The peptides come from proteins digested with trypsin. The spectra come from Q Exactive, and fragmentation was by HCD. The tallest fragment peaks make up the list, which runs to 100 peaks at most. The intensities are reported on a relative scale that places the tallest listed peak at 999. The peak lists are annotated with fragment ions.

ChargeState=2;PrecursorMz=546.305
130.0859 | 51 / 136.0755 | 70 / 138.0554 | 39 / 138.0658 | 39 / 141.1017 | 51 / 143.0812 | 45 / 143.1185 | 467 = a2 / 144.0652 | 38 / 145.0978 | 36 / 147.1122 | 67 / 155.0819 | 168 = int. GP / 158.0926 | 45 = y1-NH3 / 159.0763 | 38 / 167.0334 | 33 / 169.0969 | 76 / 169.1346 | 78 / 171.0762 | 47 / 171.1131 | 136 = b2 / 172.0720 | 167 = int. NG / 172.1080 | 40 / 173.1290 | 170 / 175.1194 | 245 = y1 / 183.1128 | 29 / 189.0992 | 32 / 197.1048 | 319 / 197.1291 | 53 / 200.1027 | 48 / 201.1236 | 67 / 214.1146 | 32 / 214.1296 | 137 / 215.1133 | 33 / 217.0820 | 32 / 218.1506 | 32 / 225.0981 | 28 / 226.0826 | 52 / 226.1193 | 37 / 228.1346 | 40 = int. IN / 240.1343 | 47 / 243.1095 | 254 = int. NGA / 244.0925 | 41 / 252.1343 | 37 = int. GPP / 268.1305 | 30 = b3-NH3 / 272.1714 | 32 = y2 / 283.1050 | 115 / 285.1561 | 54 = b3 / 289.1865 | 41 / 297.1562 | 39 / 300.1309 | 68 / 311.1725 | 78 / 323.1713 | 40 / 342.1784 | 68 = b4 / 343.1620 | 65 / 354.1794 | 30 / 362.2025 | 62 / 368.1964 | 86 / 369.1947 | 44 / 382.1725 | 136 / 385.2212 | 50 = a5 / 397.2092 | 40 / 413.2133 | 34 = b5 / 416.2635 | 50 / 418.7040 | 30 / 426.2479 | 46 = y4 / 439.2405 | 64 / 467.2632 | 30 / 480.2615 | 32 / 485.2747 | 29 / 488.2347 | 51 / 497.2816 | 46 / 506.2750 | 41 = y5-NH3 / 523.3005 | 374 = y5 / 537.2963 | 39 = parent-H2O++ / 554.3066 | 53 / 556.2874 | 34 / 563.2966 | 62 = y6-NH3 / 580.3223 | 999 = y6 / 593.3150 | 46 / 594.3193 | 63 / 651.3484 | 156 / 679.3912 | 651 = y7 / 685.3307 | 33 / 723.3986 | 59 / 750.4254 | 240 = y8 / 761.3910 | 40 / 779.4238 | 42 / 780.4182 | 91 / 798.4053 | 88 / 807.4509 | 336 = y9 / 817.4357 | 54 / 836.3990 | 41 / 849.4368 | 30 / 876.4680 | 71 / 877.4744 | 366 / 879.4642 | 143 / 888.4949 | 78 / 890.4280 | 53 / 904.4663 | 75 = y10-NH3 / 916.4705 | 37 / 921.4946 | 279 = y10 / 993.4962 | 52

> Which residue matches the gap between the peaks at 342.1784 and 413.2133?
Spacing 71.0349 -> alanine (A), residue mass 71.0371.

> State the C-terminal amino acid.
Arginine (R)

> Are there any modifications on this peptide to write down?
No.

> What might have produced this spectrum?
{"GINGAVGPPGPR": 0.99}
Apparently also in the isolation window: VNEVSQFAAK [z=2] - y1 (147.1122) | y2 (218.1506) | y3 (289.1865) | b3 (343.1620) | y6 (651.3484) | y8 (879.4642)